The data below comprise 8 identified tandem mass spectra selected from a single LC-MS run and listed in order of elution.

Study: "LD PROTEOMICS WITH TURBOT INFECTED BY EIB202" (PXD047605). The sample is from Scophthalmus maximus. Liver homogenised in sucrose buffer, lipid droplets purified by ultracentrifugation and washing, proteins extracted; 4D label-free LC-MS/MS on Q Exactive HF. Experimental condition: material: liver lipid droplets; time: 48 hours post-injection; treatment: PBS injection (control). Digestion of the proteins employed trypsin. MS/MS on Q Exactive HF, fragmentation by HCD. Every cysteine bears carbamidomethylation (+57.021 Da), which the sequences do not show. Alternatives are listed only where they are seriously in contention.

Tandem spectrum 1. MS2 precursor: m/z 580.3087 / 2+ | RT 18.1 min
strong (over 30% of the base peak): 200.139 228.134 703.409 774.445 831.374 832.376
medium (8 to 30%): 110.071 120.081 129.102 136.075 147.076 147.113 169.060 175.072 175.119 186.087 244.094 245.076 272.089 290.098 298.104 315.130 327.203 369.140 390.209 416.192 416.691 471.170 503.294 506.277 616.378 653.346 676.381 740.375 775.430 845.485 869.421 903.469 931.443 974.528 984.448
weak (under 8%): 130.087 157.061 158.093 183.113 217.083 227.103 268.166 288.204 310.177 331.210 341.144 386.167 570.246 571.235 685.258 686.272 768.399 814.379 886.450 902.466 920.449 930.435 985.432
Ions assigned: 175.119 y1 +R | 390.209 y3 +SQ | 503.294 y4 +I | 616.378 y5 +L | 703.409 y6 +S | 774.445 y7 +A | 845.485 y8 +A | 974.528 y9 +E | 186.087 b2 +AN | 315.130 b3 +E | 386.167 b4 +A | 169.060 b2-NH3 | 298.104 b3-NH3 | 369.140 b4-NH3 | 158.093 a2
Possible peptides: {"ANEAASLISQR": 0.99}
Molecular formula: C47H82N16O18
Calculated monoisotopic mass: 1158.5993 Da
Backbone bonds with an ion: 8 of 10
Measured neutral mass: 1158.603 Da
Residues whose order the peaks leave open: A1-N2, S9-Q10

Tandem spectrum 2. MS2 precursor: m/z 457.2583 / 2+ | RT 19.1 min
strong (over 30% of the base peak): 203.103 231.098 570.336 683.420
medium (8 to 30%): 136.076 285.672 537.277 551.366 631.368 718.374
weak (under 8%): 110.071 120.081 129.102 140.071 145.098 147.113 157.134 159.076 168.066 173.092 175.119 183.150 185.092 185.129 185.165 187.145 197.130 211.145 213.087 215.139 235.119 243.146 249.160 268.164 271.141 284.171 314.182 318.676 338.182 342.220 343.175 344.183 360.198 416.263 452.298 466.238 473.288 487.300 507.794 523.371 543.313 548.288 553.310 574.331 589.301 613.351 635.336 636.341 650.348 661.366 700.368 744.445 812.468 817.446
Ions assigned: 175.119 y1 +R | 360.198 y3 +NA | 473.288 y4 +I | 570.336 y5 +P | 285.672 y5 2+ | 683.420 y6 +L | 812.468 y7 +E | 231.098 b2 +TE | 344.183 b3 +L | 343.175 y3-NH3 | 553.310 y5-NH3 | 213.087 b2-H2O | 650.348 b6-H2O | 203.103 a2 | 183.150 int(LP-CO) | 211.145 int(LP)
Possible peptides: {"TELPINAR": 0.99}
Molecular formula: C39H68N12O13
Calculated monoisotopic mass: 912.5029 Da
Backbone bonds with an ion: 6 of 7
Measured neutral mass: 912.502 Da
Residues whose order the peaks leave open: N6-A7
Further peaks fit a co-eluting peptide: RPVVVVGSSALQR, 3+, precursor 456.61. Ions: 416.263 y3 | 452.298 b4 | 487.300 y4 | 551.366 b5 | 574.331 y5 | 661.366 y6

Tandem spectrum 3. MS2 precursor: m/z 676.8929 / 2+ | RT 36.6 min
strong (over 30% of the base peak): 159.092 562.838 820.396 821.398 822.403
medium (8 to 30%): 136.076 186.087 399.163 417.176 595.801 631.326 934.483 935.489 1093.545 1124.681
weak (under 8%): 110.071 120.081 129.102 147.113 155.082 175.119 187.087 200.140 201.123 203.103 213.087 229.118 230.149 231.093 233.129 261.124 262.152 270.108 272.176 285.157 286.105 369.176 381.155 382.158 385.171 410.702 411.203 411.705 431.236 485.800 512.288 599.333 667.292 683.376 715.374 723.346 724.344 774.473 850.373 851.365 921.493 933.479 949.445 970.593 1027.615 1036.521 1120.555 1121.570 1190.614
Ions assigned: 147.113 y1 +K | 774.473 y7 | 970.593 y9 +PV | 485.800 y9 2+ | 1027.615 y10 +G | 562.838 y11 2+ +P | 229.118 b2 +VE | 129.102 y1-H2O | 201.123 a2
Possible peptides: {"VEPGPVQIVTVSK": 0.90}
Molecular formula: C61H105N15O19
Calculated monoisotopic mass: 1351.7711 Da
Backbone bonds with an ion: 5 of 12
Measured neutral mass: 1351.771 Da
Residues whose order the peaks leave open: V1-E2, P5-V6, Q7-S12
Further peaks fit a co-eluting peptide: ETWLPYEAGQR, 2+, precursor 675.33. Ions: 175.119 y1 | 417.176 b3 | 431.236 y4 | 723.346 y6 | 820.396 y7 | 933.479 y8

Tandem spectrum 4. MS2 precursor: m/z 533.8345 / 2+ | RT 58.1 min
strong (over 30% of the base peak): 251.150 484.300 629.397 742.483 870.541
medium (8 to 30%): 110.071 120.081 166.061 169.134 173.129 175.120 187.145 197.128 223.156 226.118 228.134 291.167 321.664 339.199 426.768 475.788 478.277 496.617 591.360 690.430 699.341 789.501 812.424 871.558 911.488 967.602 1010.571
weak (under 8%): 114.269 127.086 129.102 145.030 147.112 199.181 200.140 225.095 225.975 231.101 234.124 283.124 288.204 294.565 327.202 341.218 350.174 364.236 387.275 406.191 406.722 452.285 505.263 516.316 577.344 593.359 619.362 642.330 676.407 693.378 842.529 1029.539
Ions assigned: 175.120 y1 +R | 288.204 y2 +L | 387.275 y3 +V | 516.316 y4 +E | 629.397 y5 +L | 742.483 y6 +I | 870.541 y7 +Q | 967.602 y8 +P | 484.300 y8 2+ | 197.128 b2 +VP | 426.768 y7-H2O 2+ | 475.788 y8-NH3 2+ | 169.134 a2 | 452.285 int(PQIL)
Possible peptides: {"VPQILEVLR": 0.99}
Molecular formula: C49H87N13O13
Calculated monoisotopic mass: 1065.6546 Da
Backbone bonds with an ion: 8 of 8
Measured neutral mass: 1065.654 Da
Residues whose order the peaks leave open: none

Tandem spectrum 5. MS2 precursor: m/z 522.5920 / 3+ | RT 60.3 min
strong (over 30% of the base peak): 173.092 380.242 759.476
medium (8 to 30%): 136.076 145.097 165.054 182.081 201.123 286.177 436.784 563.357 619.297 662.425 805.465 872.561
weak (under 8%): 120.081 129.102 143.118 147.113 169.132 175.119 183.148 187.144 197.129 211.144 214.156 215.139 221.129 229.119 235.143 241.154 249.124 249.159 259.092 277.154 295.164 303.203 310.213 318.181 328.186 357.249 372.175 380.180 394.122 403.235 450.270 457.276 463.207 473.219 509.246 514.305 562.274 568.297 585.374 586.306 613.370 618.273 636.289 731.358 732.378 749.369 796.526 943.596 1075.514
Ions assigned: 175.119 y1 +R | 463.207 y3 +CQ | 562.274 y4 +V | 619.297 y5 +G | 732.378 y6 +L | 1075.514 y9 +DDL | 229.119 b2 +DL | 328.186 b3 +V | 201.123 a2 | 136.076 imm. Y
Possible peptides: {"DLVYDDLLGVCQR": 0.90}
Molecular formula: C67H108N18O23S
Calculated monoisotopic mass: 1564.7555 Da
Backbone bonds with an ion: 8 of 12
Measured neutral mass: 1564.754 Da
Residues whose order the peaks leave open: D1-L2, D5-L7, C11-Q12

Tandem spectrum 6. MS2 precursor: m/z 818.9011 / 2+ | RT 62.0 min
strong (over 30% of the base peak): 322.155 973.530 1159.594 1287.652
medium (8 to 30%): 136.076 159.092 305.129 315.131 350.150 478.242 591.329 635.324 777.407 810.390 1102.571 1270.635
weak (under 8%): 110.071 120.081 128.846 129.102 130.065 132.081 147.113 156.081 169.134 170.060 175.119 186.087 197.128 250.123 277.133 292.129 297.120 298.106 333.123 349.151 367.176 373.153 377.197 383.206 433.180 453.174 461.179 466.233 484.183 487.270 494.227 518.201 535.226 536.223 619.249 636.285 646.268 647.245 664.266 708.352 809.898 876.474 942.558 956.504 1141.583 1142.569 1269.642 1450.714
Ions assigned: 175.119 y1 +R | 377.197 y3 +AM | 478.242 y4 +T | 591.329 y5 +I | 777.407 y6 +W | 876.474 y7 +V | 973.530 y8 +P | 487.270 y8 2+ | 1102.571 y9 +E | 1159.594 y10 +G | 1287.652 y11 +Q | 1450.714 y12 +Y | 350.150 b2 +WY | 535.226 b4 +QG | 664.266 b5 +E | 956.504 y8-NH3 | 1141.583 y10-H2O | 1142.569 y10-NH3 | 1269.642 y11-H2O | 1270.635 y11-NH3 | 635.324 y11-H2O 2+ | 461.179 b3-NH3 | 518.201 b4-NH3 | 646.268 b5-H2O | 647.245 b5-NH3 | 322.155 a2 | 809.898 parent-H2O 2+ | 810.390 parent-NH3 2+ | 169.134 int(PV-CO) | 186.087 int(QG) | 197.128 int(PV) | 292.129 int(YQ) | 297.120 int(QGE-H2O) | 315.131 int(QGE) | 349.151 int(YQG) | 383.206 int(PVW) | 136.076 imm. Y | 159.092 imm. W
Possible peptides: {"WYQGEPVWITAMR": 0.99}
Molecular formula: C77H109N19O19S
Calculated monoisotopic mass: 1635.7868 Da
Backbone bonds with an ion: 11 of 12
Measured neutral mass: 1635.788 Da
Residues whose order the peaks leave open: A11-M12

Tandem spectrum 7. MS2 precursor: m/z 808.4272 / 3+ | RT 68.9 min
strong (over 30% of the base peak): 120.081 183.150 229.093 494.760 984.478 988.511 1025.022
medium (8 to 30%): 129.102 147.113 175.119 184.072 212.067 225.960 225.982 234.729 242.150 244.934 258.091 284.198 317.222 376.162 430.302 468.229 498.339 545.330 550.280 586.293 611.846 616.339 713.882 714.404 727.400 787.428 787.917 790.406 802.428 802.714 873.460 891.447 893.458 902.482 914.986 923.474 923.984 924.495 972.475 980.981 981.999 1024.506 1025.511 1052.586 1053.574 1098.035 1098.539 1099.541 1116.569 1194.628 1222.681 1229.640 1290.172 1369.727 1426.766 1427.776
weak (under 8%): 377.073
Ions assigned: 147.113 y1 +K | 616.339 y5 | 790.406 y7 +SS | 891.447 y8 +T | 988.511 y9 +P | 494.760 y9 2+ | 1116.569 y10 +Q | 1229.640 y11 +L | 284.198 b3 +LGL | 727.400 b7 | 984.478 b9 +PC | 1194.628 b11 +PI | 129.102 y1-H2O | 873.460 y8-H2O | 1098.539 y10-H2O | 1099.541 y10-NH3 | 550.280 y10-NH3 2+ | 802.428 parent-H2O 3+ | 468.229 int(PCPI)
Possible peptides: {"LGLINSEPCPILQPTSSPVSWK": 0.90}
Molecular formula: C109H175N27O33S
Calculated monoisotopic mass: 2422.2566 Da
Backbone bonds with an ion: 10 of 21
Measured neutral mass: 2422.260 Da
Residues whose order the peaks leave open: L1-L3, I4-E7, P8-C9, P10-I11, P18-W21
Further peaks fit a co-eluting peptide: NNFSDTGNFGFGIQEHIDLGIK, 3+, precursor 808.39. Ions: 229.093 b2 | 376.162 b3 | 430.302 y4 | 545.330 y5 | 1222.681 y11 | 1426.766 y13

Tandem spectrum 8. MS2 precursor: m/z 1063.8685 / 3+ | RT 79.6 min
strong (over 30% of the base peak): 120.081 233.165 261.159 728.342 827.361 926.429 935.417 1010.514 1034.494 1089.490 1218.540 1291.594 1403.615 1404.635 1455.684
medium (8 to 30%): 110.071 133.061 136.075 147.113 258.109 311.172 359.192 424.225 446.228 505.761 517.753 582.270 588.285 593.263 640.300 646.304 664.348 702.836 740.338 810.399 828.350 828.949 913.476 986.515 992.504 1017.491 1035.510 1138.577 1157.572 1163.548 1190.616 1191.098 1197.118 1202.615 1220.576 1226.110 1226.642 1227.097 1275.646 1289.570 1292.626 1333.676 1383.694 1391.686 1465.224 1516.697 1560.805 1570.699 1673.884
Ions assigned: 147.113 y1 +K | 593.263 y5 | 740.338 y6 +F | 827.361 y7 +S | 926.429 y8 +V | 1089.490 y9 +Y | 1218.540 y10 +E | 1289.570 y11 +A | 1403.615 y12 +N | 1516.697 y13 +I | 1190.616 y21 2+ | 1226.110 y22 2+ +A | 1275.646 y23 2+ +V | 1383.694 y25 2+ +TD | 1465.224 y26 2+ +Y | 261.159 b2 +FI | 424.225 b3 +Y | 640.300 b5 +TD | 810.399 b7 +VA | 1560.805 b14 | 1673.884 b15 +L | 986.515 b18 2+ +INA | 828.949 b15-NH3 2+ | 233.165 a2 | 120.081 imm. F | 136.075 imm. Y
Possible peptides: {"FIYTDVAPRPELASLINAEYVSFDEMAK": 0.99}
Molecular formula: C146H221N33O45S
Calculated monoisotopic mass: 3188.5740 Da
Backbone bonds with an ion: 16 of 27
Measured neutral mass: 3188.584 Da
Residues whose order the peaks leave open: F1-I2, T4-D5, P8-S14, D24-A27
Further peaks fit a co-eluting peptide: NPVNYFAEVEQLAFDPSNM(+15.99)PPGIEASPDK, 3+, precursor 1064.83. Ions: 311.172 b3 | 359.192 y3 | 446.228 y4 | 646.304 y6 | 1010.514 y10 | 1034.494 b9 | 1291.594 b11 | 1455.684 y14 | 1570.699 y15